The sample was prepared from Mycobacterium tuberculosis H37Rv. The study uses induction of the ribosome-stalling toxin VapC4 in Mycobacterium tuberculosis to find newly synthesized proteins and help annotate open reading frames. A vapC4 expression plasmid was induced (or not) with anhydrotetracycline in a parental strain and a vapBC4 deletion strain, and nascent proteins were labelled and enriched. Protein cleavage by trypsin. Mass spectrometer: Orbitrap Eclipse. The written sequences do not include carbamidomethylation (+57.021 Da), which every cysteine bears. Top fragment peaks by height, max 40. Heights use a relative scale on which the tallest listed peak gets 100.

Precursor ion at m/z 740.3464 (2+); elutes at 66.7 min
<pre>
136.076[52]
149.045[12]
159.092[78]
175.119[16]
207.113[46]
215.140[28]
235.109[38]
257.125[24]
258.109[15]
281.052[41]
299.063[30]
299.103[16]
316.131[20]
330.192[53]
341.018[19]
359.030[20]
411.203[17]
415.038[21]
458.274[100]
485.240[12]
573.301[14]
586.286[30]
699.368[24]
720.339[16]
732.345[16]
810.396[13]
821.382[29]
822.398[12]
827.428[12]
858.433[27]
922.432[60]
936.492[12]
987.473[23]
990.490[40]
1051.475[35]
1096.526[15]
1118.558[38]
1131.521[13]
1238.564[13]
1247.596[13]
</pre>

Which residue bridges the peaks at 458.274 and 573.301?
Between the peaks lies a gap of 115.027, matching aspartate (D), for which the residue mass is 115.027.

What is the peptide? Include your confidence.
1. ELWETTM[Oxidation]DPSVR (99%)

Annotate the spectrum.
159.092  immonium W
175.119  y1
215.140  a2
458.274  y4
573.301  y5
720.339  y6
821.382  y7
858.433  y8-CH4SO
922.432  y8
987.473  y9-CH4SO
1051.475  y9

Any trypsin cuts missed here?
It has none.

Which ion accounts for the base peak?
At m/z 458.274 the ion is y4, which denotes the last 4 residues (PSVR), charge 1+.